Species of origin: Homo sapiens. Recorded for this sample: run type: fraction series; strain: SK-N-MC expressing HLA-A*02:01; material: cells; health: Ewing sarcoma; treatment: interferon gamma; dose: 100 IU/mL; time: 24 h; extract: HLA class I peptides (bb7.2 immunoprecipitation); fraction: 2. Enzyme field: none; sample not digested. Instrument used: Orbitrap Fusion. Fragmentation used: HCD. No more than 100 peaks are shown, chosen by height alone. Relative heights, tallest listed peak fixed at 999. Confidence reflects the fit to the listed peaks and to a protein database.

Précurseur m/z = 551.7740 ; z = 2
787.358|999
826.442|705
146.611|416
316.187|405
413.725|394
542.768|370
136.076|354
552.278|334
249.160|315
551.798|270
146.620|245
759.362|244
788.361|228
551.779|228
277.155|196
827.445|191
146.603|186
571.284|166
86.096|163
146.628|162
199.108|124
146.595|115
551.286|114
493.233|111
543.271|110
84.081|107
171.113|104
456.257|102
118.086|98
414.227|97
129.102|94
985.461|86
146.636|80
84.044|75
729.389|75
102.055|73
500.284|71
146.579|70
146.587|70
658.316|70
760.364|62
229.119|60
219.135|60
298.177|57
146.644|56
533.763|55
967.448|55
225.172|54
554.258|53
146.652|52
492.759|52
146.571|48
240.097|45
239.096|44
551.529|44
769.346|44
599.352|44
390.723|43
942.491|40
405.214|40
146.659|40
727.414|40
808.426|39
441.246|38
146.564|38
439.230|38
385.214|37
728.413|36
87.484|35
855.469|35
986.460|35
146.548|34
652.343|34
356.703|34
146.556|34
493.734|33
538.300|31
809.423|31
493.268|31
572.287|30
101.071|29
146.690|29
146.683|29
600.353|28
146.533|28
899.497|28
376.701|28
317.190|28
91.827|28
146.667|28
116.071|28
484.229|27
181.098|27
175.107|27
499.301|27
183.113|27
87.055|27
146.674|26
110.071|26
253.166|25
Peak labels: [(84.044, "imm. E-H2O"), (86.096, "imm. L/I"), (102.055, "imm. E"), (118.086, "y1"), (219.135, "y2"), (253.166, "b2-NH3"), (298.177, "y3-H2O"), (316.187, "y3"), (317.190, "y3 M+1"), (439.230, "b4-NH3"), (456.257, "b4"), (484.229, "b9-H2O++"), (493.233, "b9++"), (493.734, "b9++ M+1"), (542.768, "parent-H2O++"), (543.271, "parent-H2O++ M+1"), (554.258, "b5-NH3"), (571.284, "b5"), (572.287, "b5 M+1"), (658.316, "b6"), (759.362, "a7"), (760.364, "a7 M+1"), (769.346, "b7-H2O"), (787.358, "b7"), (788.361, "b7 M+1"), (967.448, "b9-H2O"), (985.461, "b9"), (986.460, "b9 M+1")]
Possible sequences: {"RLADDSEPTV": "secure, 99%"}
Bonds covered: 6 of 9; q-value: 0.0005; From protein: Serine/threonine-protein phosphatase 4 regulatory subunit 1 (PPP4R1, Q8TF05); Organism: Homo sapiens; Observed mass: 1101.533 Da; Residues whose order the peaks leave open: R1-D4